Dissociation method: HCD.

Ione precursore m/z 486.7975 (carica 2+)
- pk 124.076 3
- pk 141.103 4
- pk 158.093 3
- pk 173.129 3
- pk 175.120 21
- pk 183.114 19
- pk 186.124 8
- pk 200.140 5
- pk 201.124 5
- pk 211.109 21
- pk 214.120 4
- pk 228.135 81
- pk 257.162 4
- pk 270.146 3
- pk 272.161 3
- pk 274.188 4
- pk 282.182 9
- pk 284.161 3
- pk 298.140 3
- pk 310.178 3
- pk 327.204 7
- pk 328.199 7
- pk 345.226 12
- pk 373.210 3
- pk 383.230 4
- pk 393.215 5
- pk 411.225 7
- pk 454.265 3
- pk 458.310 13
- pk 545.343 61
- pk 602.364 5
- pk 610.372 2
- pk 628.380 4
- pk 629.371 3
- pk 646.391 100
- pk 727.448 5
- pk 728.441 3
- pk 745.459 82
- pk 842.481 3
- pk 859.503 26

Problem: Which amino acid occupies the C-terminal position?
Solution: Arginine, R.

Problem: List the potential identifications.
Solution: INVTSIAVR (99%)

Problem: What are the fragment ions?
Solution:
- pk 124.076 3 unknown
- pk 141.103 4 unknown
- pk 158.093 3 y1-NH3
- pk 173.129 3 internal VT-CO
- pk 175.120 21 y1
- pk 183.114 19 internal VT-H2O
- pk 186.124 8 internal NV-CO
- pk 200.140 5 a2
- pk 201.124 5 internal VT
- pk 211.109 21 b2-NH3
- pk 214.120 4 internal NV
- pk 228.135 81 b2
- pk 257.162 4 y2-NH3
- pk 270.146 3 unknown
- pk 272.161 3 internal SIA
- pk 274.188 4 y2
- pk 282.182 9 unknown
- pk 284.161 3 unknown
- pk 298.140 3 unknown
- pk 310.178 3 b3-NH3
- pk 327.204 7 b3
- pk 328.199 7 y3-NH3
- pk 345.226 12 y3
- pk 373.210 3 internal TSIA
- pk 383.230 4 unknown
- pk 393.215 5 unknown
- pk 411.225 7 b4-NH3
- pk 454.265 3 unknown
- pk 458.310 13 y4
- pk 545.343 61 y5
- pk 602.364 5 unknown
- pk 610.372 2 unknown
- pk 628.380 4 y6-H2O
- pk 629.371 3 unknown
- pk 646.391 100 y6
- pk 727.448 5 y7-H2O
- pk 728.441 3 unknown
- pk 745.459 82 y7
- pk 842.481 3 y8-NH3
- pk 859.503 26 y8